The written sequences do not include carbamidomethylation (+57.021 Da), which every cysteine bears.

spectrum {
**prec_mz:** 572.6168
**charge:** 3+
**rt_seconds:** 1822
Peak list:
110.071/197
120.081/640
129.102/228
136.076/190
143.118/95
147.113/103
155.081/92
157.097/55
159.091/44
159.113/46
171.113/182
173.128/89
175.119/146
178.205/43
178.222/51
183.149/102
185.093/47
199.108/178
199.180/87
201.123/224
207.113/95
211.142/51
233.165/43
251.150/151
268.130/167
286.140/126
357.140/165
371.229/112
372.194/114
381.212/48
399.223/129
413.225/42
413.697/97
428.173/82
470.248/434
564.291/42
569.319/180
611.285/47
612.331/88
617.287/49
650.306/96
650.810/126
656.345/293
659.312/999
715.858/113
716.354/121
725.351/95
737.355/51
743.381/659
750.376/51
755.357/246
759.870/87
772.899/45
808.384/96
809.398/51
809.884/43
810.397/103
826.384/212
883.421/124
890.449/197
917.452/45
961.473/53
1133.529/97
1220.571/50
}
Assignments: imm(H) = 110.071 | imm(F) = 120.081 | int VG-CO = 129.102 | int VG = 157.097 | a2 = 171.113 | int SL-CO = 173.128 | y1 = 175.119 | int LP-CO = 183.149 | int PS = 185.093 | b2 = 199.108 | int SL = 201.123 | y3++ = 207.113 | int LP = 211.142 | b3-H2O = 268.130 | b3 = 286.140 | int PSGD = 357.140 | a4 = 371.229 | y7++ = 372.194 | b4-H2O = 381.212 | b4 = 399.223 | y3 = 413.225 | int PSGDA = 428.173 | y4 = 470.248 | y5 = 569.319 | y13-H2O++ = 650.306 | y13-NH3++ = 650.810 | y6 = 656.345 | y13++ = 659.312 | y14++ = 715.858 | y14++ M+1 = 716.354 | b8-H2O = 737.355 | y7 = 743.381 | y15-H2O++ = 750.376 | b8 = 755.357 | b9-H2O = 808.384 | b9-H2O M+1 = 809.398 | y16++ = 809.884 | b9 = 826.384 | y8 = 890.449 | y9 = 961.473 | y11 = 1133.529 | y12 = 1220.571
Putative peptide: PTSLPSGDAFSSVGTHR, 0.99
Mods: none
Molecular formula: C73H114N22O26
Precursor error: +0.6 ppm
Explained intensity: 81%
Observed mass: 1714.829 Da
Order taken from the database: G7-D8, T15-H16

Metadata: Recorded for this sample: run type: standard; material: synthetic tryptic peptide pool. Peptides were fragmented with HCD and the spectra were recorded on Orbitrap Fusion ETD. These are synthetic peptides, not a digest.